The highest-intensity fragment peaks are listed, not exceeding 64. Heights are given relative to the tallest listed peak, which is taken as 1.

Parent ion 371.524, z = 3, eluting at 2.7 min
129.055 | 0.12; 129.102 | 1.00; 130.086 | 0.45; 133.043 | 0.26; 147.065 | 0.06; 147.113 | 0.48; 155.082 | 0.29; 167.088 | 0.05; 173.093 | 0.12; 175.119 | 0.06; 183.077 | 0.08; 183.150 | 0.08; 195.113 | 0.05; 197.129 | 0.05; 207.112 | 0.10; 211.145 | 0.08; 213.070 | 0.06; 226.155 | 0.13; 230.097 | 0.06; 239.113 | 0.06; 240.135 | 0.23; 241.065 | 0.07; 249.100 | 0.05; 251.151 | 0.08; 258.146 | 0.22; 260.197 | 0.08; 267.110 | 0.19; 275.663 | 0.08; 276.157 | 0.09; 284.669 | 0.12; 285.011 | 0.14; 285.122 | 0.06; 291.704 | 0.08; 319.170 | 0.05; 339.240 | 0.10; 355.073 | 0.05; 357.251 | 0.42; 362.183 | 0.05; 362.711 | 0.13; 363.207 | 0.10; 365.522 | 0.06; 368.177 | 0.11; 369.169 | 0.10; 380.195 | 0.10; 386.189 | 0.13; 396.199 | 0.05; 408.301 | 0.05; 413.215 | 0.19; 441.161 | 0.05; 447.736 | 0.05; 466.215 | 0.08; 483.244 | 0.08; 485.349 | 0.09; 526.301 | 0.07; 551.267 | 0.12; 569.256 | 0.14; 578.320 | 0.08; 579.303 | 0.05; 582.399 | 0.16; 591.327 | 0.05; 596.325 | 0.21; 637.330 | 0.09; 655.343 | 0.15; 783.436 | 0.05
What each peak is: 129.102 y_1-H2O+, 147.113 y_1+, 130.086 y_1-NH3+, 258.146 y_2-H2O+, 413.215 y_3+, 655.343 y_5+, 569.256 b_5-H2O+, 173.093 a_2+, 380.195 int. ELH, 207.112 y_3++, 637.330 y_5-H2O+, 276.157 y_2+, 183.077 b_2-H2O+, 526.301 y_4+, 365.522 p-H2O+++, 447.736 y_7-H2O++, 362.183 int. ELH-H2O, 783.436 y_6+, 319.170 y_5-H2O++
Rank 1: EAEKELHEK (confidence 99%)
Elemental formula: C47H77N13O18; Calculated monoisotopic mass: 1111.5510 Da; Bond coverage: 6 of 8; Precursor neutral mass: 1111.550 Da

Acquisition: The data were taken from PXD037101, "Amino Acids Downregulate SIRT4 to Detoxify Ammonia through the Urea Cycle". The sample is from Mus musculus. The sample: material: liver; extract: carbamyl-lysine peptide immunoenrichment. Proteins were proteolysed with trypsin. Mass spectrometer: Orbitrap Fusion Lumos. Fragmentation method: HCD.